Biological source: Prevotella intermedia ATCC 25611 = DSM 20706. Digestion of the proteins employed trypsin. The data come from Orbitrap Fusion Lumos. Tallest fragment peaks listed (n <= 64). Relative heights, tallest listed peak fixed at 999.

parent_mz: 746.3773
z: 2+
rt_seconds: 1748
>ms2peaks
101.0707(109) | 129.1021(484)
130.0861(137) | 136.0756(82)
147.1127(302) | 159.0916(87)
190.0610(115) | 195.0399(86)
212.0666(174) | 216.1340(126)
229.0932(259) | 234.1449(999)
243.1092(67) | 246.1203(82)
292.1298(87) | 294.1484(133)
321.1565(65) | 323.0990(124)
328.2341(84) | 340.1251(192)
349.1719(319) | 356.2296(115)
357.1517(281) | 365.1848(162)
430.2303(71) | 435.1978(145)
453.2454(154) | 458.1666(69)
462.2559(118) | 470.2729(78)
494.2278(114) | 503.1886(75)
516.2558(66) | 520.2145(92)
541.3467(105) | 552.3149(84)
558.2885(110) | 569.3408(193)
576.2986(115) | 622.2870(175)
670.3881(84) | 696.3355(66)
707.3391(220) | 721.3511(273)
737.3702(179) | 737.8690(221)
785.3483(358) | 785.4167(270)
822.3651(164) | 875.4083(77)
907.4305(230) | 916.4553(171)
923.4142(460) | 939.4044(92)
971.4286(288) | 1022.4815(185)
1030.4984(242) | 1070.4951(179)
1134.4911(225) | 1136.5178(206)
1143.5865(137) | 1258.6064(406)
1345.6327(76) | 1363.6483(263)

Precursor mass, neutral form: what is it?
1490.740 Da; that is (m/z − 1.00728) times 2.

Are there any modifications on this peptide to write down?
No, none to report.

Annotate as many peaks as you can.
ion	m/z
y1-H2O	129.10
y1-NH3	130.09
y1	147.11
y2-H2O	216.13
y2	234.14
a4	328.23
y3	349.17
b4	356.23
b5-NH3	453.25
y4	462.26
b5	470.27
a6	541.35
b6-NH3	552.31
y5-H2O	558.29
b6	569.34
y5	576.30
b7	670.39
y6	707.34
p-H2O++	737.37
p-NH3++	737.87
b8	785.42
y7	822.37
b9	916.46
y8	923.41
y9	1022.48
b10	1030.50
y10	1136.52
b11	1143.59
b12	1258.61
b13	1345.63
y13	1363.65

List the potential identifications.
KGGLNVTDMNLDSK (99%)

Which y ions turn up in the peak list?
y1, y2, y3, y4, y5, y6, y7, y8, y9, y10 and y13.

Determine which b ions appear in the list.
b4, b5, b6, b7, b8, b9, b10, b11, b12 and b13.